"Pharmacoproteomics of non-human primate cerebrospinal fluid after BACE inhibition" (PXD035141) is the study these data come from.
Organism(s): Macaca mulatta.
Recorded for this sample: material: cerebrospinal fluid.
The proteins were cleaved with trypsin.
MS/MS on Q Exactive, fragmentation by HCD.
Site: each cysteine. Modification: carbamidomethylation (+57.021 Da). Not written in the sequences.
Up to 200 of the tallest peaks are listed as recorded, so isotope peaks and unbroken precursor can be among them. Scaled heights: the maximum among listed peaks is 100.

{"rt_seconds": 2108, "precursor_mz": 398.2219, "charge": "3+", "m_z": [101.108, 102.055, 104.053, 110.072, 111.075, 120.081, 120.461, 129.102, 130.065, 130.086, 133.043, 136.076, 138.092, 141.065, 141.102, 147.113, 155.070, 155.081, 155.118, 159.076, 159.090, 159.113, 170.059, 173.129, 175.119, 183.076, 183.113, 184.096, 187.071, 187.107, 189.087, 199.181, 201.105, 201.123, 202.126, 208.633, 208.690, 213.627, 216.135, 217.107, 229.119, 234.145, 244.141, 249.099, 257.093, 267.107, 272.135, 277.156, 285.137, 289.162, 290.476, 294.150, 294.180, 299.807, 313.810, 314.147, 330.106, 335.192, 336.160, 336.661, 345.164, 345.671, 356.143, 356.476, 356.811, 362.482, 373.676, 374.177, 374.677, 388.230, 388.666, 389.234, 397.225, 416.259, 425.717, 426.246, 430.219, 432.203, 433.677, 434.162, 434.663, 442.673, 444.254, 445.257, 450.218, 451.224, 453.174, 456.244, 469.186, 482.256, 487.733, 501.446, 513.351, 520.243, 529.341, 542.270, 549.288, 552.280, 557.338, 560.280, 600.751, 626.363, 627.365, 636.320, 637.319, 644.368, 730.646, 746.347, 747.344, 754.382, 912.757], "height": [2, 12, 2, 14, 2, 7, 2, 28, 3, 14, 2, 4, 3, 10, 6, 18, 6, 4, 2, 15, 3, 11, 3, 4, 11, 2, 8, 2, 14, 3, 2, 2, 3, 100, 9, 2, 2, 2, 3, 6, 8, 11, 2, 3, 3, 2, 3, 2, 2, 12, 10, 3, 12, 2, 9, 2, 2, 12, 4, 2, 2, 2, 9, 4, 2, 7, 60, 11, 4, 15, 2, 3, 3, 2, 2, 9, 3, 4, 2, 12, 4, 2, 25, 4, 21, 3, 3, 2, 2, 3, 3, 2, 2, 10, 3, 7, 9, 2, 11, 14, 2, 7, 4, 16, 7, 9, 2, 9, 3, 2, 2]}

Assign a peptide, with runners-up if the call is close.
SRVTLSVDTSK
Chance of being right: 0.99

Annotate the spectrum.
y1 = 147.113 | y2 = 234.145 | y3 = 335.192 | y4 = 450.218 | y5 = 549.288 | y6 = 636.320 | b2 = 244.141 | b4 = 444.254 | b5 = 557.338 | b6 = 644.368 | y1-18 = 129.102 | y1-17 = 130.086 | y2-18 = 216.135 | y4-18 = 432.203 | b4-18 = 426.246 | b4-18(2+) = 213.627 | b6-18 = 626.363 | a4 = 416.259 | immonium K = 101.108 | b4 13C = 445.257 | y4 13C = 451.224 | b6-18 13C = 627.365 | y6 13C = 637.319